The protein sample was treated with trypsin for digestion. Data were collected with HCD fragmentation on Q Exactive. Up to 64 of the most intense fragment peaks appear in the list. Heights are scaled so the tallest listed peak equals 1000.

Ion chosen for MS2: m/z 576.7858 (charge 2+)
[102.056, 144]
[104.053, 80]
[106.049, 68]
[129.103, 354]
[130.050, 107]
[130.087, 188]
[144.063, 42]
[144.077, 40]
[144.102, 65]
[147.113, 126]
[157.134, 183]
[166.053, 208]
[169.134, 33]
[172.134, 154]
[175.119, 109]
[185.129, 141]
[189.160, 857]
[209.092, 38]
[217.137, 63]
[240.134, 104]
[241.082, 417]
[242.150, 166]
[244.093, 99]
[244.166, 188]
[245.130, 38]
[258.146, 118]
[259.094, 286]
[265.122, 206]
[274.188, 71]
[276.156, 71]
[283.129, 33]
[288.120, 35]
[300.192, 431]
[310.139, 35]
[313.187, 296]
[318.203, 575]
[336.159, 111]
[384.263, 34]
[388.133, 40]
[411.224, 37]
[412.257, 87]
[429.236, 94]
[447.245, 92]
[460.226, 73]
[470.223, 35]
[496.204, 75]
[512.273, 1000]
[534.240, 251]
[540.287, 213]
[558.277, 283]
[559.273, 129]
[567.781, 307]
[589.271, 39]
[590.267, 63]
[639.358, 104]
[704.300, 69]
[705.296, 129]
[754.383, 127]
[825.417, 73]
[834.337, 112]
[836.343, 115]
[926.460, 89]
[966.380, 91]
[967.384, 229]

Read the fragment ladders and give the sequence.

The precursor has m/z 576.7858 and charge 2+, which gives a neutral mass of 1151.557 Da.

y-ion ladder, read starting at the C-terminus, from H2O plus a proton (19.018):
y1 175.119: +156.101 = R
y2 274.188: +99.069 = V
y4 540.287: +266.099 = possibly E + H (order not shown)
y5 639.358: +99.071 = V
y6 754.383: +115.025 = D
y7 825.417: +71.034 = A
y8 926.460: +101.043 = T
The last y ion falls 226.10 short of MH+, which corresponds to possibly E + P (order not shown)

Reading, N- to C-terminus: <226.10>TADV<266.099>VR (unresolved stretches are given as masses).

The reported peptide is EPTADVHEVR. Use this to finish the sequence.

EP weighs 226.095, for the gap of 226.10.
HE weighs 266.102, for the gap of 266.099.
Peptide mass: 1151.557 Da (calculated).

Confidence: 0.99
What each peak is: 512.273 -> y9++, 567.781 -> p-H2O++, 540.287 -> y4, 102.056 -> a1, 754.383 -> y6, 175.119 -> y1, 639.358 -> y5, 926.460 -> y8, 496.204 -> b5-H2O, 825.417 -> y7, 274.188 -> y2, 209.092 -> b2-H2O, 288.120 -> internal TAD, 310.139 -> b3-H2O